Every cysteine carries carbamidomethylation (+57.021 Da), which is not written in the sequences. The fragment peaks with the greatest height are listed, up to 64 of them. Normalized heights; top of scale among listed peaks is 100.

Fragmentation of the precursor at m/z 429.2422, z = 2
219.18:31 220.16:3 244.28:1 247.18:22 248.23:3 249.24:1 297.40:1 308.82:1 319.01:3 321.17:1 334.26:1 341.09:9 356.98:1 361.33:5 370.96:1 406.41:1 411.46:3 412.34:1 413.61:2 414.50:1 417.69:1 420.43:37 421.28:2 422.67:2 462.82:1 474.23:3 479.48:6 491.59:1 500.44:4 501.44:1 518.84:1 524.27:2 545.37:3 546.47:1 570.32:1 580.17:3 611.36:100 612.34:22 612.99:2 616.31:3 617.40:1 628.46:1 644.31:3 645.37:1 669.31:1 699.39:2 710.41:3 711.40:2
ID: FVSYLTK (0.99)
Modifications: none
Elemental formula: C42H64N8O11
Calculated mass: 856.4695 Da
Error: +0.5 ppm
Share of listed intensity explained: 74%
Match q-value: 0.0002
Precursor neutral mass: 856.470 Da
Fragment annotation: {"y2 +TK": 248.23, "y3 +L": 361.33, "y5 +SY": 611.36, "y6 +V": 710.41, "b2 +FV": 247.18, "a2": 219.18, "precursor-H2O 2+": 420.43, "y5 isotope": 612.34}

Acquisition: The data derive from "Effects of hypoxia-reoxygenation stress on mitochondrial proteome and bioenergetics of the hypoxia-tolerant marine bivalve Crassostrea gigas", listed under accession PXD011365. The biological material was derived from Magallana gigas. The sample: material: gill mitochondria; extract: phosphoprotein-enriched mitochondrial proteins. Enzyme: trypsin. Fragment m/z values are accurate only to about 0.5.